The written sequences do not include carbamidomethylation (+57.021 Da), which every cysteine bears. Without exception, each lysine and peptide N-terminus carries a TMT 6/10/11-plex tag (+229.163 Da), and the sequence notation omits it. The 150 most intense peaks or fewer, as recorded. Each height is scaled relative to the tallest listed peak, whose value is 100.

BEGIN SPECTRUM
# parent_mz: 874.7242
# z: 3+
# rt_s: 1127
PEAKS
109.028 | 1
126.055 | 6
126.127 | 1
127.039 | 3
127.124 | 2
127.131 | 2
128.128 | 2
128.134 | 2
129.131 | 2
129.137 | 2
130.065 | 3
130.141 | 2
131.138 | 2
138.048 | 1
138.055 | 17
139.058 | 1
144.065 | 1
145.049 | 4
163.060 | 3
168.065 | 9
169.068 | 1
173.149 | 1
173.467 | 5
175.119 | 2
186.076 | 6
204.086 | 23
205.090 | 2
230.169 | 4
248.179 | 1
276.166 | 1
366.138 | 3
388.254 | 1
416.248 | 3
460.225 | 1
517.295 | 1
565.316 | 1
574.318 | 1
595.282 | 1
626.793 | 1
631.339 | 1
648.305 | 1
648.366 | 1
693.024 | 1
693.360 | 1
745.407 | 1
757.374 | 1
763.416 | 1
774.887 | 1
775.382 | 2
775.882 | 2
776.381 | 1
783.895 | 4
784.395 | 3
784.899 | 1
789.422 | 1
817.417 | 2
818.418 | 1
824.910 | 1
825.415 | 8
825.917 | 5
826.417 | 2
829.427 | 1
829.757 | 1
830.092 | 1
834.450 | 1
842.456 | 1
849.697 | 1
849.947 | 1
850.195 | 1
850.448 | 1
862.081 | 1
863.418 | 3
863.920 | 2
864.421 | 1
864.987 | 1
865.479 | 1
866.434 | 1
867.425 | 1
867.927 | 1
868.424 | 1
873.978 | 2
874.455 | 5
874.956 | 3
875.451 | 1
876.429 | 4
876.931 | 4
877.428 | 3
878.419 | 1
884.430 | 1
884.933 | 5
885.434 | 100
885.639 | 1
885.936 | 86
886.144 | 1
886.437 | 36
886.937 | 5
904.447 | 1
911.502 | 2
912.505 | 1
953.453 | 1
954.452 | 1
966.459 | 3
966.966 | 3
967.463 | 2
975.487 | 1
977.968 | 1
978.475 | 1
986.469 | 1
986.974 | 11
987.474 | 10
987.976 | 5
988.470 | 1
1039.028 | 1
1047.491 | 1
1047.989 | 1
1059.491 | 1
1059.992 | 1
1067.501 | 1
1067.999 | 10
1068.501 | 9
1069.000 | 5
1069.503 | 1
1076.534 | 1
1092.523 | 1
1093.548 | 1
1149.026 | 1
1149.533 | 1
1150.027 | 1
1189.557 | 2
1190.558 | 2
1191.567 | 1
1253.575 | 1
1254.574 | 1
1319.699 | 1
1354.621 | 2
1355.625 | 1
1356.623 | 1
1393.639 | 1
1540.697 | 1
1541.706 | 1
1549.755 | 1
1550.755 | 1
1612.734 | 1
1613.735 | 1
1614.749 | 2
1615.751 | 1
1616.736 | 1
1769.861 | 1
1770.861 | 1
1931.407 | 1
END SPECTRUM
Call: WTGGWSATN(HexNAc2Hex4)TTR with an M+1 precursor, probability 0.90
Mods: an N-glycan of composition HexNAc2Hex4 on N9
Calculated mass: 2620.1490 Da
Explained intensity: 72%
Bond coverage: 5 of 11
Species: Chaetomium thermophilum
Neutral mass: 2621.151 Da (M+1 peak)
Residues whose order the peaks leave open: G3-W5, A7-T11
Explained peaks: Y1^2 885.434 | Y1^2 M+1 885.936 | Y1^2 M+2 886.437 | HexNAc oxonium 204.086 | HexNAc fragment oxonium 138.055 | Y2^2 986.974 | Y2^2 M+1 987.474 | Y3^2 1067.999 | HexNAc-2H2O oxonium 168.065 | Y3^2 M+1 1068.501 | HexNAc-H2O oxonium 186.076 | Y1^2 M+3 886.937 | Y2^2 M+2 987.976 | Y3^2 M+2 1069.000 | cleaved tag 230.169 | Y0^2 783.895 | HexHexNAc oxonium 366.138 | Y0^2 M+1 784.395 | b1 416.248 | reporter 128.128 | y1 175.119 | reporter 127.131 | reporter 129.131 | reporter 128.134 | reporter 131.138 | reporter 130.141 | HexNAc oxonium M+1 205.090 | b5 817.417 | reporter 127.124 | reporter 129.137 | Y3^2 M+3 1069.503 | reporter 126.127 | HexNAc fragment oxonium 144.065 | HexNAc fragment oxonium M+1 139.058 | b6 904.447 | Y0^2 M+2 784.899 | b2 517.295 | HexNAc-2H2O oxonium M+1 169.068 | Y2^2 M+3 988.470 | b5 M+1 818.418 | a5 789.422

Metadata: Species of origin: Thermochaetoides thermophila. Conditions of this sample: strain: CGMCC 3.17990; material: mycelium; medium: CCM medium; time: 3 days growth; temperature: 30, 50 and 55 °C mixed in one TMT set; fraction: 5. The proteins had been digested by trypsin. Instrument: Q Exactive Plus, HCD.